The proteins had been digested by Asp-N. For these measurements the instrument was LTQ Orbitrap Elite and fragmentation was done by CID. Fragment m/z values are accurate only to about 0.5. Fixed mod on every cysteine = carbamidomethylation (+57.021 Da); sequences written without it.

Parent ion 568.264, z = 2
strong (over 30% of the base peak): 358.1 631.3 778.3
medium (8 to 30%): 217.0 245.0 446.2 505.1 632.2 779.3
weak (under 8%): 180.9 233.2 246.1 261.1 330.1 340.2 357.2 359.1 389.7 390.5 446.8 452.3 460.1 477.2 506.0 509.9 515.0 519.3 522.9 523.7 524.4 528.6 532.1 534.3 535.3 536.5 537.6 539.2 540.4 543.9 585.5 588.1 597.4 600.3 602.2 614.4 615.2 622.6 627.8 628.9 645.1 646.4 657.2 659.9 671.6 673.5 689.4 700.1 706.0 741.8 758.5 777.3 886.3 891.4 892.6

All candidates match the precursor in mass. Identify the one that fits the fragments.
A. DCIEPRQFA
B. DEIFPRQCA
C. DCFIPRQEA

The answer is B. Matched b and y ions stand at 3 for A, 13 for B and 4 for C.

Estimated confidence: 0.99
Fragment matches: 534.3 (y4); 631.3 (y5); 778.3 (y6); 389.7 (y6 2+); 891.4 (y7); 446.2 (y7 2+); 245.0 (b2); 358.1 (b3); 505.1 (b4); 758.5 (b6); 340.2 (b3-H2O); 217.0 (a2); 330.1 (a3); 477.2 (a4); 359.1 (b3 M+1); 506.0 (b4 M+1); 535.3 (y4 M+1); 632.2 (y5 M+1); 779.3 (y6 M+1)